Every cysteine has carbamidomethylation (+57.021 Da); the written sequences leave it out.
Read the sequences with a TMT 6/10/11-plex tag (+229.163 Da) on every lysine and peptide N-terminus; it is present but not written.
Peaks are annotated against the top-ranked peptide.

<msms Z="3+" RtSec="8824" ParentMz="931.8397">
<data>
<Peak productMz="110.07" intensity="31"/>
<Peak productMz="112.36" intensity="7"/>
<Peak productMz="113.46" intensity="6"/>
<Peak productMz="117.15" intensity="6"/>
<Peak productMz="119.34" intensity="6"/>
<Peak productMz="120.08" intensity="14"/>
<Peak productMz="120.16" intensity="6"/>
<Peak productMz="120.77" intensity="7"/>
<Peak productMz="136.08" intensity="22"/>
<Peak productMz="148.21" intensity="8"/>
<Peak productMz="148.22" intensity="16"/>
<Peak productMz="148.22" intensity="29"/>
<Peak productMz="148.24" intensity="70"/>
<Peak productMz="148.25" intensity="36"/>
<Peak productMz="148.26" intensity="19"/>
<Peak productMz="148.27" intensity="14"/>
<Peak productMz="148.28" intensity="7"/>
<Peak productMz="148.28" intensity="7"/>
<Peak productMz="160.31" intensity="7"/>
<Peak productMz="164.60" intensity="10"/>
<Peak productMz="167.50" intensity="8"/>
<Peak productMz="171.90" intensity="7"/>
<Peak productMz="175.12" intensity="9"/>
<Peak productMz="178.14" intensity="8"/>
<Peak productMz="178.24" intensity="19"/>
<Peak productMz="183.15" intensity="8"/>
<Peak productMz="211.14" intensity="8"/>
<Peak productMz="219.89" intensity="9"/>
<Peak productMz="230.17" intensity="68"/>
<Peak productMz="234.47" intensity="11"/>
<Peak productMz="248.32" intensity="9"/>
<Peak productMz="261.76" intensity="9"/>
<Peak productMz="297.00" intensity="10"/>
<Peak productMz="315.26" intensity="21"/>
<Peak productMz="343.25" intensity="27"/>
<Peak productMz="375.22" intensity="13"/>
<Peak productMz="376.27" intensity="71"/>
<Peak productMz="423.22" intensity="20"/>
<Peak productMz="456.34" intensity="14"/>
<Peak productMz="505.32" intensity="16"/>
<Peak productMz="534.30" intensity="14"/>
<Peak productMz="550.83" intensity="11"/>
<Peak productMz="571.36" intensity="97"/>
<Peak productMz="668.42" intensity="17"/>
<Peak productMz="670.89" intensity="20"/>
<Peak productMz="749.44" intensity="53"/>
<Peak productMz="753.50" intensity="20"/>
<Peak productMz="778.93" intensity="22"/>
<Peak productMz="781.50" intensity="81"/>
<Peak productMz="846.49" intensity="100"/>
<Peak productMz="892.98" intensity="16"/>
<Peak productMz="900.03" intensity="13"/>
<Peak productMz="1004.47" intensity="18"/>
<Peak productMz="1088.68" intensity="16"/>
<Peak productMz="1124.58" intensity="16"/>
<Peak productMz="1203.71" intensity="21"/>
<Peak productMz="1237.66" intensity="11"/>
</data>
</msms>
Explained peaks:
  376.27 y1 +K
  505.32 y2 +E
  749.44 y4 +PF
  375.22 y4²⁺
  846.49 y5 +P
  1124.58 y7 +DY
  1237.66 y8 +I
  343.25 b1 +I
  456.34 b2 +I
  571.36 b3 +D
  668.42 b4 +P
  781.50 b5 +L
  1088.68 b8 +PPI
  1203.71 b9 +D
  670.89 b10²⁺ +H
  778.93 b12²⁺ +SE
  892.98 b14²⁺ +ID
  315.26 a1
  753.50 a5
  183.15 internal PL-CO
  211.14 internal PL
  423.22 internal DPLP
  110.07 imm H
  120.08 imm F
  136.08 imm Y
  230.17 tag ion
Proposed sequence: IIDPLPPIDHSEIDYPPFEK
Confidence in the match: 99%
PTMs: only the fixed ones
Bonds covered: 15 of 19
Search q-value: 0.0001
Species: Felis catus
Order taken from the database: P6-I8, S11-E12, P17-F18

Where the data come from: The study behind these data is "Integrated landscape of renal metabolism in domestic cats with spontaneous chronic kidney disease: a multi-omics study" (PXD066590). The sample originates from Felis catus. Sample conditions: material: kidney cortex. The protease here was trypsin. Source instrument: Orbitrap Fusion Lumos.